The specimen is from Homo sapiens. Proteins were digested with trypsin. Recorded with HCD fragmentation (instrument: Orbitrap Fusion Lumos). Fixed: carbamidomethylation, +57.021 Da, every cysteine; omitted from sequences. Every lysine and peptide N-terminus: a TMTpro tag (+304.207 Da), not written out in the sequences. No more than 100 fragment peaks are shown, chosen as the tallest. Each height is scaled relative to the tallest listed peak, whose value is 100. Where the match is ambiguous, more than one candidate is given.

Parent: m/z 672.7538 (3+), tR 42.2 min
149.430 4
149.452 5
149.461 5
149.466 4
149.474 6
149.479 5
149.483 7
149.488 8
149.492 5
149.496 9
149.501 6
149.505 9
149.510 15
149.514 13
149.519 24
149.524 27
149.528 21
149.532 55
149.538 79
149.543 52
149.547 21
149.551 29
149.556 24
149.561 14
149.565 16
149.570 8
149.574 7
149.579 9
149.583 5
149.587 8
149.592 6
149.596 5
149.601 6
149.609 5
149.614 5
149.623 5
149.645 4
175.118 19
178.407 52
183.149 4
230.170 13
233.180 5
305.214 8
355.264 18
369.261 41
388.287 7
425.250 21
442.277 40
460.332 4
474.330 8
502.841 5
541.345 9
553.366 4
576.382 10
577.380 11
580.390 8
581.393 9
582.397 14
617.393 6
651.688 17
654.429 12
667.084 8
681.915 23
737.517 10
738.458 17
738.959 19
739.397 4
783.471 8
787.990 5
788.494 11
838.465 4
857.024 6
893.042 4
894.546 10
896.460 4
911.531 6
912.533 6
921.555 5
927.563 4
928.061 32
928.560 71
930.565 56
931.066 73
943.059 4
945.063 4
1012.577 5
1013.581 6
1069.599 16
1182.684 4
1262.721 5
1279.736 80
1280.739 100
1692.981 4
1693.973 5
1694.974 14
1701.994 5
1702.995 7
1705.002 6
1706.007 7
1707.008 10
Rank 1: KPLGTQELVPGLR
Estimated confidence: firm, 99%
Competing matches: -
Chemical formula: C79[13C]14H160N20[15N]4O24; Theoretical neutral mass: 2015.2388 Da; Precursor mass error: +0.4 ppm; Explained intensity: 31%; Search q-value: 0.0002; Species: Homo sapiens; Precursor neutral mass: 2015.240 Da
Peak annotations:
175.118	y1
305.214	intact tag
369.261	b1^2
425.250	y4-17
442.277	y4
474.330	b3^2
502.841	b4^2
541.345	y5
553.366	b5^2
617.393	b6^2
654.429	y6
667.084	p-17^3
681.915	b7^2
737.517	b1
738.458	b8^2
738.959	b8^2 isotope
783.471	y7
787.990	b9^2
911.531	y8
912.533	y8 isotope
1012.577	y9
1013.581	y9 isotope
1069.599	y10
1182.684	y11
1279.736	y12
1280.739	y12 isotope